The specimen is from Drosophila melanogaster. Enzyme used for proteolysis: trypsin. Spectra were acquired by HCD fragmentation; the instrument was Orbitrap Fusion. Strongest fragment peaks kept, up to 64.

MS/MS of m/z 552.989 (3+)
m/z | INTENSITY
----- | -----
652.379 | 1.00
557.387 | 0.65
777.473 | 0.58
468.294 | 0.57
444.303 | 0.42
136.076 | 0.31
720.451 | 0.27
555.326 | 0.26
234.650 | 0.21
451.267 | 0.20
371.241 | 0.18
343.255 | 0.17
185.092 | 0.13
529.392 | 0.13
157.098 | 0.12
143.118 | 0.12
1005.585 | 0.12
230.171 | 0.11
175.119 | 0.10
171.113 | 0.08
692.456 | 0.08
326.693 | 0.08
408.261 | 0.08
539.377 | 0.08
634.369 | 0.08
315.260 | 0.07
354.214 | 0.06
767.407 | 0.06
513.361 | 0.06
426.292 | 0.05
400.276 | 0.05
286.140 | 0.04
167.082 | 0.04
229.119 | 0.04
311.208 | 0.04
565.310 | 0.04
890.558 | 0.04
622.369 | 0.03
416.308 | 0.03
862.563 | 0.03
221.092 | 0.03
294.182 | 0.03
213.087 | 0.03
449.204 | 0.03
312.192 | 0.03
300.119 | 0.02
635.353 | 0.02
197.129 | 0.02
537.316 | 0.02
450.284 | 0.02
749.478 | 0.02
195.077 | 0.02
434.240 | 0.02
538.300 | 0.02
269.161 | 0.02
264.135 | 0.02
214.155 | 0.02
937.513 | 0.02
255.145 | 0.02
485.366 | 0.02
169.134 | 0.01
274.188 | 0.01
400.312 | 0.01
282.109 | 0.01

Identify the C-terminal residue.
Arginine, written R.

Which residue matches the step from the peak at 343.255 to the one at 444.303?
The match is threonine (T): gap 101.048, residue mass 101.048.

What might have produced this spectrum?
[+229.1629]-LTLYGLDPSPPVR, probability 99%

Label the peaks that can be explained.
- 136.076: Y immonium
- 143.118: int GL-CO
- 157.098: int PS-CO
- 167.082: int PS-H2O
- 169.134: int PV-CO
- 171.113: int GL
- 175.119: y1
- 185.092: int PS
- 197.129: int PV
- 213.087: int DP
- 221.092: int YG
- 229.119: int LD
- 230.171: intact tag
- 234.650: y4++
- 269.161: y5-H2O++
- 274.188: y2
- 282.109: int DPS-H2O
- 286.140: int GLD
- 294.182: int PPV
- 300.119: int DPS
- 315.260: a1
- 326.693: y6++
- 343.255: b1
- 354.214: y3-NH3
- 371.241: y3
- 416.308: a2
- 426.292: b2-H2O
- 444.303: b2
- 449.204: int YGLD
- 450.284: y4-H2O
- 451.267: y4-NH3
- 468.294: y4
- 529.392: a3
- 537.316: y5-H2O
- 538.300: y5-NH3
- 539.377: b3-H2O
- 555.326: y5
- 557.387: b3
- 634.369: y6-H2O
- 635.353: y6-NH3
- 652.379: y6
- 692.456: a4
- 720.451: b4
- 749.478: a5
- 767.407: y7
- 777.473: b5
- 862.563: a6
- 890.558: b6
- 937.513: y9
- 1005.585: b7

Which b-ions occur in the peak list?
b1, b2, b3, b4, b5, b6 and b7.

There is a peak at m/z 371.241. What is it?
The annotation at m/z 371.241 is y3, which stands for the last 3 residues (PVR), charge 1+.